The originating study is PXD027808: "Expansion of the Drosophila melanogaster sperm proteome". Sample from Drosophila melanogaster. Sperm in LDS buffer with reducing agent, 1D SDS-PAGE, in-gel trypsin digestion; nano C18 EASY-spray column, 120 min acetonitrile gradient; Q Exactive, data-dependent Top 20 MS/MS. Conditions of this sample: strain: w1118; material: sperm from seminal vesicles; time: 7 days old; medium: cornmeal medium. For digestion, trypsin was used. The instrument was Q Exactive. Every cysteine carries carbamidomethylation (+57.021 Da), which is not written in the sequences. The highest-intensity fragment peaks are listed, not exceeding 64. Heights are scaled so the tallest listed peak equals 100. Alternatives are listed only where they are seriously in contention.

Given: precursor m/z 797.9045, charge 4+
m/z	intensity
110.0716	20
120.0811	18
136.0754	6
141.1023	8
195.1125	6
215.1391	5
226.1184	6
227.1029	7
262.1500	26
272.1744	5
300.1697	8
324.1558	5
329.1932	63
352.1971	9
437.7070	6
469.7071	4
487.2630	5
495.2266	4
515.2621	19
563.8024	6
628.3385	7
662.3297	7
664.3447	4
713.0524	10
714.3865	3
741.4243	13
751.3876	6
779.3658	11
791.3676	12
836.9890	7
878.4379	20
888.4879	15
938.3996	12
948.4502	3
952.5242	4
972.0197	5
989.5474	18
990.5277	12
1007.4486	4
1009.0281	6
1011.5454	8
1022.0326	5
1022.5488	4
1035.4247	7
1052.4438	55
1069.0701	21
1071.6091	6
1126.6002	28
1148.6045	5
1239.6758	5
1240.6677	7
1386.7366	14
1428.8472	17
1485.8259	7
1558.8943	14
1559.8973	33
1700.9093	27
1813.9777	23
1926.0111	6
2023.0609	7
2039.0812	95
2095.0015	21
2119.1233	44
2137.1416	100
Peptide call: LTHYFEM[+15.9949]NPPELSQVFIHTFLLADGPR
Estimated confidence: 0.99
Modifications: oxidation on M7 | Molecular formula: C148H218N36O41S | Monoisotopic mass: 3187.5801 Da | Precursor mass error: +2.8 ppm | Bonds covered: 20 of 26 | Neutral mass: 3187.589 Da
Fragment matches: immonium H (110.0716); immonium F (120.0811); immonium Y (136.0754); int(PP) (195.1125); b2+ (215.1391); int(PE) (227.1029); y2+ (272.1744); int(PPE) (324.1558); y3+ (329.1932); b3+ (352.1971); b7++ (469.7071); a4+ (487.2630); b4+ (515.2621); y10++ (563.8024); y6+ (628.3385); b5+ (662.3297); y19+++ (713.0524); y7+ (741.4243); b13-H2O++ (779.3658); b6+ (791.3676); y8+ (888.4879); b7+ (938.3996); y17++ (972.0197); y9+ (989.5474); y18-H2O++ (1011.5454); b8-NH3+ (1035.4247); b8+ (1052.4438); y19++ (1069.0701); y10+ (1126.6002); y11+ (1239.6758); y12+ (1386.7366); y13+ (1485.8259); y15+ (1700.9093); y16+ (1813.9777); y17-NH3+ (1926.0111); y18-NH3+ (2023.0609); y19-H2O+ (2119.1233); y19+ (2137.1416)